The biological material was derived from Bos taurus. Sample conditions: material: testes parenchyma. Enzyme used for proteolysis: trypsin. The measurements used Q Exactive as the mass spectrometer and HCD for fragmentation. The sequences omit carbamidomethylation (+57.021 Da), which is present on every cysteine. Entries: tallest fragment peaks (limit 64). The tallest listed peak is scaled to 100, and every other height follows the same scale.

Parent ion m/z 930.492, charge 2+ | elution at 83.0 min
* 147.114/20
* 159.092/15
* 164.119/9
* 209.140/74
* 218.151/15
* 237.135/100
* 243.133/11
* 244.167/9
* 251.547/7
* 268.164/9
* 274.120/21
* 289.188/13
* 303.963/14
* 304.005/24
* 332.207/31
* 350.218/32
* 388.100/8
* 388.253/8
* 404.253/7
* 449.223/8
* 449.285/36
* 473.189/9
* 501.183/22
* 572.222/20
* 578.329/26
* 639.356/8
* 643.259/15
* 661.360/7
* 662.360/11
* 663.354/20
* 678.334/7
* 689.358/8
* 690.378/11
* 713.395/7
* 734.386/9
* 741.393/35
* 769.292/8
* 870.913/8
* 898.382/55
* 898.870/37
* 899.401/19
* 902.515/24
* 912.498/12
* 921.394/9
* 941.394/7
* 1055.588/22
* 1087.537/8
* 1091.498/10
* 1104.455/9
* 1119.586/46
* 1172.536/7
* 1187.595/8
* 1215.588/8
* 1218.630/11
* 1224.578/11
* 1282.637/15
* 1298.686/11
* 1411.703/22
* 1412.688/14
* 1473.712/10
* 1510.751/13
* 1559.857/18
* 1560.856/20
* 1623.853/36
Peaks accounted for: 147.114: y1 +K, 218.151: y2 +A, 289.188: y3 +A, 388.253: y4 +V, 661.360: y6 +SW, 1119.586: y10, 1282.637: y11 +Y, 1411.703: y12 +E, 1510.751: y13 +V, 1623.853: y14 +L, 237.135: b2 +HV, 350.218: b3 +L, 449.285: b4 +V, 578.329: b5 +E, 741.393: b6 +Y, 1055.588: y10-CH4SO, 332.207: b3-H2O, 209.140: a2, 713.395: a6, 274.120: internal SW, 159.092: immonium W
Call: HVLVEYPM(+15.99)TLSWVAAK 99%
Mods: oxidation on M8
Calculated mass: 1858.9651 Da
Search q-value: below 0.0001
Protein: Biliverdin reductase A (BLVRA, A0AAA9T1Q1)
Neutral mass: 1858.969 Da
Residues the ladder does not order: H1-V2, P7-L10, S11-W12